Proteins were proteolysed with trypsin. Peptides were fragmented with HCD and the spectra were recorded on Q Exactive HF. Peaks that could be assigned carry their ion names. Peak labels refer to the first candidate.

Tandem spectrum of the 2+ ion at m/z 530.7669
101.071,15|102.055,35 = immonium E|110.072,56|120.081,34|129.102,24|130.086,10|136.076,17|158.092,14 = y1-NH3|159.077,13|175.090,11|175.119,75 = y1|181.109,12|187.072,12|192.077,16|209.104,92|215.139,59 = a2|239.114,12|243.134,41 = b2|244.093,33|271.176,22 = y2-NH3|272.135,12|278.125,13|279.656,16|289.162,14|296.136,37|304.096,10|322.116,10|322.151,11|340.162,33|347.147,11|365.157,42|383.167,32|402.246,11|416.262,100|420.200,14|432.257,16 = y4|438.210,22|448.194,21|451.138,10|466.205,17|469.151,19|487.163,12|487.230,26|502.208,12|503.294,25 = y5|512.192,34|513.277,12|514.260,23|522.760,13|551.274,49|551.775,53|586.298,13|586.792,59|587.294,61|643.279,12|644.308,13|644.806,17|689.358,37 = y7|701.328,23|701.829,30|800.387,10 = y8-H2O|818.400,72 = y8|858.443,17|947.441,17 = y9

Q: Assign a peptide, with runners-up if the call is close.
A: LEEGEASGLR [0.99]

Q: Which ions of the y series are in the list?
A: y1, y4, y5, y7, y8 and y9.

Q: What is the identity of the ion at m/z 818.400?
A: The peak at m/z 818.400 belongs to y8, i.e. the last 8 residues (EGEASGLR), charge 1+.

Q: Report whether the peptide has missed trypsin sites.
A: No.

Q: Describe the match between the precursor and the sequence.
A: Computed m/z 530.7671, giving -0.4 ppm error.